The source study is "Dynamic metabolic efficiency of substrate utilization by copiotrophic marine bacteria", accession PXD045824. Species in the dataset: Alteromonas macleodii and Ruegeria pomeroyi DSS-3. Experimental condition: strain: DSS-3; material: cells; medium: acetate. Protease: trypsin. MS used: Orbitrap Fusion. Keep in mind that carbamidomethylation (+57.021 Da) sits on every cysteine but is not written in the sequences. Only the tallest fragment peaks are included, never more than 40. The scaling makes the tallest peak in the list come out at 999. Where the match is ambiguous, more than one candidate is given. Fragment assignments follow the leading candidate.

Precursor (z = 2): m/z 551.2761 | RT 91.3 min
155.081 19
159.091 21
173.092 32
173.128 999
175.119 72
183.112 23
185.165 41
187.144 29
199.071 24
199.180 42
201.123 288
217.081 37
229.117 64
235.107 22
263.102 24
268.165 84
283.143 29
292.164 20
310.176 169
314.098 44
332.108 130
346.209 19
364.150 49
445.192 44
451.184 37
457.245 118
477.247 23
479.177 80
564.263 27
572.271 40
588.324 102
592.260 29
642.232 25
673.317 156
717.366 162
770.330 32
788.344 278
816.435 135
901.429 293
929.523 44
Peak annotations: 173.128 (a2+), 183.112 (b2-H2O+), 199.071 (internal-DT-H2O), 201.123 (b2+), 217.081 (internal-DT), 229.117 (internal-ID), 235.107 (internal-DF-CO), 263.102 (internal-DF), 292.164 (y2-H2O+), 310.176 (y2+), 314.098 (internal-DTD-H2O), 332.108 (internal-DTD), 364.150 (internal-TDF), 445.192 (internal-IDTD), 457.245 (y3+), 479.177 (internal-DTDF), 572.271 (y4+), 673.317 (y5+), 770.330 (y6-H2O+), 788.344 (y6+), 901.429 (y7+)
ID: SLIDTDFYK
Confidence: near certain, 99%
PTMs: none
Molecular formula: C51H76N10O17
Calculated monoisotopic mass: 1100.5390 Da
Mass error: -1.2 ppm
Intensity explained: 75%
Bond coverage: 6 of 8
Protein's organism: Ruegeria pomeroyi
Precursor neutral mass: 1100.538 Da
Residues whose order the peaks leave open: S1-L2, Y8-K9